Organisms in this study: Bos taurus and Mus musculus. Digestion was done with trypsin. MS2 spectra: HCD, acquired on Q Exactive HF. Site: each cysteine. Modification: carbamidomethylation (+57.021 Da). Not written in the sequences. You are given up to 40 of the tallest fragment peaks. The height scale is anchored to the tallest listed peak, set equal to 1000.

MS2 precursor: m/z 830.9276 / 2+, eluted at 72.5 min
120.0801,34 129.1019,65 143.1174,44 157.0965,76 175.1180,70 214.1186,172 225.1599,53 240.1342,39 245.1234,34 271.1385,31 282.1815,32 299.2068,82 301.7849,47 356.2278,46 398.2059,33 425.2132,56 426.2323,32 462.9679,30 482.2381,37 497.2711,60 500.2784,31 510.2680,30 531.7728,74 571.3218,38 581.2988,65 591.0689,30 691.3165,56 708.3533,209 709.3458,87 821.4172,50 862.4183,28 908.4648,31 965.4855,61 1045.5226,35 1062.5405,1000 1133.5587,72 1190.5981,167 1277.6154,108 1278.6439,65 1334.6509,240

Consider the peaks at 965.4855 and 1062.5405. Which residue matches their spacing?
Spacing 97.0550 -> proline (P), residue mass 97.0528.

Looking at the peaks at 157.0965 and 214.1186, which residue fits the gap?
The peaks are 57.0221 apart, matching glycine (G) with residue mass 57.0215.

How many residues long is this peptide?
17 amino acid residues.

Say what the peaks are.
175.1180 y1, 708.3533 y5, 908.4648 y7, 965.4855 y8, 1062.5405 y9, 531.7728 y9++, 1190.5981 y11, 1277.6154 y12, 1334.6509 y13, 157.0965 b2, 214.1186 b3, 691.3165 y5-NH3, 1045.5226 y9-NH3, 510.2680 b7-H2O, 581.2988 b8-H2O, 129.1019 a2

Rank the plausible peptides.
- GVGLGSGAPGSLPCYLR (prob. 0.99)

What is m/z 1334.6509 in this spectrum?
m/z 1334.6509 is y13: the last 13 residues (GSGAPGSLPCYLR), charge 1+.